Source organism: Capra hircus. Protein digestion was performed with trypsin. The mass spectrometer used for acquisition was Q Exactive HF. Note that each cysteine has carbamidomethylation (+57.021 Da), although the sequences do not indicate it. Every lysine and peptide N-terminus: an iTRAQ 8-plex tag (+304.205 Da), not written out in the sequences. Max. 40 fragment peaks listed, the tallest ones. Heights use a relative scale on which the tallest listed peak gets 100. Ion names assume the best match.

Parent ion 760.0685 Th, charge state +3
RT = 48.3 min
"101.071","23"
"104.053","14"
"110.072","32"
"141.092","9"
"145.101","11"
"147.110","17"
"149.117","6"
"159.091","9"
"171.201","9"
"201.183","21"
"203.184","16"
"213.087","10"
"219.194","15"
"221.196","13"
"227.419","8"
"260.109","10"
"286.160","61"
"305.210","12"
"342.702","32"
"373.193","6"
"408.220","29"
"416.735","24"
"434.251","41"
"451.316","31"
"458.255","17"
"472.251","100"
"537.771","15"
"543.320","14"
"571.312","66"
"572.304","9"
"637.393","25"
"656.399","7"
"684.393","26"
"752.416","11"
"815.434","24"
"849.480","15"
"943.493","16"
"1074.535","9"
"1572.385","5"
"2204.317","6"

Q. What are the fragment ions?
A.
472.25 → b5²⁺
571.31 → b2
286.16 → b2²⁺
434.25 → b1
110.07 → imm(H)
342.70 → b3²⁺
451.32 → y1
408.22 → b4²⁺
684.39 → b3
637.39 → y2
815.43 → b4
101.07 → imm(Q)
943.49 → b5
849.48 → y4
537.77 → b6²⁺
543.32 → a2
104.05 → imm(M)
305.21 → tag ion
752.42 → y3
213.09 → internal PD
159.09 → imm(W)
1074.54 → b6
656.40 → a3

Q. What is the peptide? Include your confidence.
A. EHIMQMLQNPDWK (99%)

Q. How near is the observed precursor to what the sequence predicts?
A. Calculation gives m/z 760.0693, hence an error of -1.0 ppm.